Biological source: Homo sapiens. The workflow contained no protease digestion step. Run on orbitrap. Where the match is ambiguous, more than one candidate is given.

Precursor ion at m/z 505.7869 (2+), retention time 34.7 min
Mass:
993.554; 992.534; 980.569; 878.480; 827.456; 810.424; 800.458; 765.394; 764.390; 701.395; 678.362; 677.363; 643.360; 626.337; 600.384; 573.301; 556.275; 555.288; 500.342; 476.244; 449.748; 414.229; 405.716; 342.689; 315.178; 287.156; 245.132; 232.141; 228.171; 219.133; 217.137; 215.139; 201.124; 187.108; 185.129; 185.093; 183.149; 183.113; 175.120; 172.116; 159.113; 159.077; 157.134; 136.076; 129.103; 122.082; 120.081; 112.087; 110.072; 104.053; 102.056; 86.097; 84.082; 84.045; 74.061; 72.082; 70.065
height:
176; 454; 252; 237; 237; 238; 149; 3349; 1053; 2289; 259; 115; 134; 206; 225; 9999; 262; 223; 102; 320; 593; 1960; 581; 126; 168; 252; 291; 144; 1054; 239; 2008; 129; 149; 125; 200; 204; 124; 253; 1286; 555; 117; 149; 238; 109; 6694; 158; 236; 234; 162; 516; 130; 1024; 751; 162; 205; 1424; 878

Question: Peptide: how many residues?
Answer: Peptide length = 9 residues.

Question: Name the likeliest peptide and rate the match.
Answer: (-17.03)-QVVKPTAER, probability 0.99

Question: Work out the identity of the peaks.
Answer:
175.12	y1 +R
476.24	y4 +TAE
573.30	y5 +P
287.16	y5++
701.40	y6 +K
800.46	y7 +V
555.29	y5-H2O
556.28	y5-NH3
342.69	y6-NH3++
84.05	a1
183.11	a2
228.17	VK internal
70.07	P immonium
72.08	V immonium
74.06	T immonium
84.08	K-NH3 immonium
102.06	E immonium
112.09	R-NH3 immonium